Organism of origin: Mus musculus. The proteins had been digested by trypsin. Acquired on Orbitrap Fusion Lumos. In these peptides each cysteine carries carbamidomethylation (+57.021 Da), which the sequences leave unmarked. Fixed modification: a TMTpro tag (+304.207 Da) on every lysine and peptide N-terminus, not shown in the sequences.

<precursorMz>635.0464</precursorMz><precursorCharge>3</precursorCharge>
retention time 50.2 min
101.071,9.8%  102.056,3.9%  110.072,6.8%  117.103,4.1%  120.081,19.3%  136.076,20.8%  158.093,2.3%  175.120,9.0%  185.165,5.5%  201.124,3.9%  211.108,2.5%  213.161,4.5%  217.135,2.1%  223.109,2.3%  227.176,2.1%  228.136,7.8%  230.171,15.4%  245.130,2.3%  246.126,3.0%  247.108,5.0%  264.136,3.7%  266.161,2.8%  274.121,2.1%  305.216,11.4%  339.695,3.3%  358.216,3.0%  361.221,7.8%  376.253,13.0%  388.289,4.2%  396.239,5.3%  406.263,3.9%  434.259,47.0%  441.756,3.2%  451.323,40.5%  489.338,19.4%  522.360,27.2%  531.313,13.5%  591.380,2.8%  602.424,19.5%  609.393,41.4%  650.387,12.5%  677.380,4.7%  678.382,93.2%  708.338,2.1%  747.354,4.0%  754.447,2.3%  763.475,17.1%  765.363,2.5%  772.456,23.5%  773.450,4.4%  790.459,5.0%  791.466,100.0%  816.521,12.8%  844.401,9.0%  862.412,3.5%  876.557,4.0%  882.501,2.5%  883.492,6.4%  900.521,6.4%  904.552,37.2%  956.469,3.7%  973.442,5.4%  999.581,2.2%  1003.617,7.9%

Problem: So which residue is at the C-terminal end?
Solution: Lysine, i.e. K.

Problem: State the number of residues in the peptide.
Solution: Length: 11 residues.

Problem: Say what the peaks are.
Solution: 451.323 (y1 +K); 522.360 (y2 +A); 609.393 (y3 +S); 772.456 (y4 +Y); 900.521 (y5 +Q); 999.581 (y6 +V); 434.259 (b1 +E); 531.313 (b2 +P); 678.382 (b3 +F); 791.466 (b4 +L); 904.552 (b5 +L); 1003.617 (b6 +V); 591.380 (y3-H2O); 754.447 (y4-H2O); 882.501 (y5-H2O); 883.492 (y5-NH3); 441.756 (y5-H2O 2+); 773.450 (b4-H2O); 406.263 (a1); 650.387 (a3); 763.475 (a4); 876.557 (a5); 185.165 (int. LV-CO); 213.161 (int. LV); 217.135 (int. PF-CO); 227.176 (int. LL); 228.136 (int. VQ); 245.130 (int. PF); 358.216 (int. PFL); 101.071 (imm Q); 102.056 (imm E); 120.081 (imm F); 136.076 (imm Y); 305.216 (cleaved tag)

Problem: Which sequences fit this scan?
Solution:
1. EPFLLVQYSAK, 99%
Another precursor seems to contribute: AVLVDLEPGTMDSVR, charge 3, m/z 636.02; its peaks: 175.120 (y1); 361.221 (y3); 708.338 (y6); 765.363 (y7); 862.412 (y8)